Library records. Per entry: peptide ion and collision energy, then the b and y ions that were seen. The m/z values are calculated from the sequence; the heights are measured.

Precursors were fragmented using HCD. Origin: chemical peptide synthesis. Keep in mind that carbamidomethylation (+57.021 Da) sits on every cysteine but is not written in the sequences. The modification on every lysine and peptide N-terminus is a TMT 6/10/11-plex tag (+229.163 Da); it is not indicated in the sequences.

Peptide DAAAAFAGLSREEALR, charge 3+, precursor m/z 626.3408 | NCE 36
(629.3456 100) "b5"
(175.1190 83) "y1"
(558.3085 48) "b4"
(860.4584 42) "y7"
(766.9126 37) "y15++"
(759.8911 31) "b13++"
(359.2401 27) "y3"
(795.4097 27) "b14++"
(487.2714 26) "b3"
(345.1971 24) "b1"
(851.9517 20) "b15++"
(776.4140 19) "b6"
(488.2827 17) "y4"
(617.3253 16) "y5"
(416.2343 13) "b2"
(904.4726 13) "b8"
(695.8755 10) "y13++"
(731.3940 9) "y14++"
(630.8485 8) "b11++"
(847.4511 7) "b7"
(695.3698 6) "b12++"
(624.8384 5) "y11++"
(430.7329 4) "y7++"
(551.3042 4) "y10++"
(660.3569 4) "y12++"
(288.2030 3) "y2"
(387.2169 3) "y6++"
(515.7856 3) "y9++"
(1017.5566 2) "b9"
(1030.5640 2) "y9"
(1101.6011 1) "y10"

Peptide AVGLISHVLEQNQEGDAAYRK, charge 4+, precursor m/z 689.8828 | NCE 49
(570.3813 100) "b4"
(457.2972 85) "b3"
(770.4974 41) "b6"
(683.4653 40) "b5"
(301.2073 36) "b1"
(400.2757 25) "b2"
(376.2757 19) "y1"
(419.2608 13) "y5++"
(837.5144 9) "y5"
(454.2818 5) "b7++"
(1009.5628 3) "y7"
(503.8160 2) "b8++"
(505.2850 2) "y7++"
(766.4773 2) "y4"
(1138.6053 2) "y8"
(383.7423 1) "y4++"
(532.3768 1) "y2"
(695.4402 1) "y3"
(907.5563 1) "b7"
(1380.7069 1) "y10"

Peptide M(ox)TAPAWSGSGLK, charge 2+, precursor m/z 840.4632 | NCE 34
(1131.6360 100) "y9"
(376.2757 85) "y1"
(549.2904 65) "b3"
(777.4668 61) "y6"
(690.4348 40) "y5"
(377.2056 37) "b1"
(478.2533 35) "b2"
(1202.6731 35) "y10"
(546.3813 32) "y3"
(963.5461 27) "y7"
(633.4133 17) "y4"
(1303.7208 17) "y11"
(489.3598 13) "y2"
(1034.5833 12) "y8"
(566.3217 10) "y9++"
(717.3802 8) "b5"
(903.4596 7) "b6"
(601.8402 3) "y10++"
(990.4916 3) "b7"
(482.2767 2) "y7++"
(646.3431 2) "b4"
(652.3640 2) "y11++"
(1047.5131 1) "b8"
(1134.5452 1) "b9"

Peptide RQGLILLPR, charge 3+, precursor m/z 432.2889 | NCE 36
(498.3398 100) "y4"
(385.2558 74) "y3"
(455.8054 74) "b6++"
(399.2634 57) "b5++"
(272.1717 46) "y2"
(611.4239 44) "y5"
(175.1190 43) "y1"
(342.7213 26) "b4++"
(512.3475 26) "b7++"
(910.6036 19) "b6"
(797.5195 18) "b5"
(286.1793 16) "b3++"
(386.2713 16) "b1"
(193.6393 15) "b1++"
(781.5294 15) "y7"
(684.4354 12) "b4"
(909.5880 10) "y8"
(724.5080 6) "y6"
(257.6686 5) "b2++"
(391.2683 2) "y7++"
(1023.6876 2) "b7"

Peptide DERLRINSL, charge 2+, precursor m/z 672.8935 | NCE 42
(500.7986 100) "y8++"
(345.1971 56) "b1"
(607.3462 37) "b8++"
(474.2397 18) "b2"
(563.8301 18) "b7++"
(1000.5898 17) "y8"
(436.2773 15) "y7++"
(715.4461 15) "y6"
(219.1339 14) "y2"
(602.3621 14) "y5"
(450.2667 13) "b5++"
(506.8087 10) "b6++"
(871.5472 10) "y7"
(132.1019 9) "y1"
(630.3409 9) "b3"
(743.4249 5) "b4"
(358.2267 4) "y6++"

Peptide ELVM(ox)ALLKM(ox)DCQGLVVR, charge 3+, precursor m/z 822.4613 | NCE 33
(543.3613 100) "y5"
(831.4506 100) "y7"
(359.2128 77) "b1"
(175.1190 69) "y1"
(472.2969 69) "b2"
(571.3653 58) "b3"
(946.4775 23) "y8"
(686.9355 19) "b8++"
(789.4378 15) "b5"
(902.5219 15) "b6"
(671.4199 12) "y6"
(718.4007 12) "b4"
(874.4916 12) "y13++"
(274.1874 8) "y2"
(373.2558 8) "y3"
(416.2289 8) "y7++"
(782.4310 8) "y11++"
(817.9667 8) "b10++"
(838.9731 4) "y12++"
(1047.0641 4) "b14++"
(1093.5128 4) "y9"
(1096.5983 4) "b15++"

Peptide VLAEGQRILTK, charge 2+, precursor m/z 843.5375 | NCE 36
(376.2757 100) "y1"
(329.2386 91) "b1"
(522.8400 53) "y7++"
(1357.8364 53) "y10"
(442.3227 46) "b2"
(642.4024 46) "b4"
(1244.7524 31) "y9"
(1044.6727 30) "y7"
(703.4915 25) "y4"
(477.3234 23) "y2"
(513.3598 21) "b3"
(590.4075 19) "y3"
(1173.7153 19) "y8"
(983.5836 14) "b7"
(679.4219 12) "y10++"
(699.4238 10) "b5"
(1310.7993 10) "b10"

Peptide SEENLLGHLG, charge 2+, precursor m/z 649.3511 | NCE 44
(689.3303 100) "b4"
(802.4144 54) "b5"
(575.2874 29) "b3"
(972.5200 26) "b7"
(915.4985 21) "b6"
(446.2448 15) "b2"
(317.2022 9) "b1"
(326.1823 8) "y3"
(189.1234 3) "y2"
(383.2037 2) "y4"

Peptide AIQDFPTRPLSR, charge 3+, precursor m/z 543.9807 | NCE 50
(301.2073 100) "b1"
(175.1190 71) "y1"
(657.3769 71) "b4"
(414.2914 65) "b2"
(472.2878 59) "y4"
(542.3500 25) "b3"
(487.2825 13) "y8++"
(262.1510 10) "y2"
(413.7483 9) "y7++"
(375.2350 6) "y3"
(804.4453 3) "b5"
(236.6475 2) "y4++"
(314.6981 2) "y5++"
(628.3889 1) "y5"
(826.4894 1) "y7"

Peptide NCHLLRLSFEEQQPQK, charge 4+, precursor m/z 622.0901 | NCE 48
(376.2757 100) "y1"
(601.3871 77) "y3"
(504.3343 43) "y2"
(641.3027 25) "b3"
(612.3477 24) "b8++"
(321.1550 22) "b3++"
(301.1972 19) "y3++"
(344.2131 19) "b1"
(377.6970 19) "b4++"
(512.2896 18) "b6++"
(750.4031 17) "b10++"
(685.8818 13) "b9++"
(434.2390 9) "b5++"
(754.3868 8) "b4"
(814.9244 7) "b11++"
(867.4708 6) "b5"
(568.8317 4) "b7++"
(341.8622 3) "b6+++"
(408.5675 3) "b8+++"
(866.4832 3) "y12++"

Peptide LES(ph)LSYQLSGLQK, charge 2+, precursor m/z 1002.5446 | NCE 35
(376.2757 100) "y1"
(472.2969 78) "b2"
(343.2543 76) "b1"
(504.3343 61) "y2"
(761.4719 58) "y5"
(674.4398 45) "y4"
(874.5559 36) "y6"
(1252.7098 24) "y9"
(1165.6779 20) "y8"
(617.4184 16) "y3"
(1365.7939 13) "y10"
(1130.5332 6) "b7"
(839.4113 3) "b5"
(1243.6173 3) "b8"
(752.3793 1) "b4"
(1628.8135 1) "b12"

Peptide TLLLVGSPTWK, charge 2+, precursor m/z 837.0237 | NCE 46
(444.3019 100) "b2"
(557.3860 91) "b3"
(331.2179 84) "b1"
(670.4701 37) "b4"
(376.2757 35) "y1"
(562.3550 22) "y2"
(760.4555 20) "y4"
(769.5385 8) "b5"
(826.5599 7) "b6"
(904.5090 7) "y6"
(663.4027 6) "y3"
(847.4875 4) "y5"
(1003.5774 3) "y7"
(913.5920 2) "b7"
(1116.6615 1) "y8"

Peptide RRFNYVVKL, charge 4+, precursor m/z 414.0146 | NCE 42
(489.3598 100) "y2"
(402.2455 79) "b4++"
(268.4995 57) "b4+++"
(483.7772 45) "b5++"
(588.4282 21) "y3"
(132.1019 17) "y1"
(322.8539 16) "b5+++"
(533.3114 13) "b6++"
(345.2241 11) "b3++"
(271.6898 7) "b2++"
(344.2520 5) "y4++"
(230.4851 4) "b3+++"
(582.8456 4) "b7++"
(803.4838 4) "b4"
(966.5471 4) "b5"
(181.4623 3) "b2+++"
(687.4966 3) "y4"
(1164.6840 3) "b7"

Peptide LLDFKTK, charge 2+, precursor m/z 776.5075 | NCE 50
(571.3653 100) "b3"
(343.2543 79) "b1"
(376.2757 28) "y1"
(477.3234 27) "y2"
(456.3383 25) "b2"
(718.4337 8) "b4"
(981.6497 7) "y4"
(834.5813 5) "y3"
(1096.6766 3) "y5"
(491.3285 2) "y4++"
(1075.6915 2) "b5"
(1209.7607 1) "y6"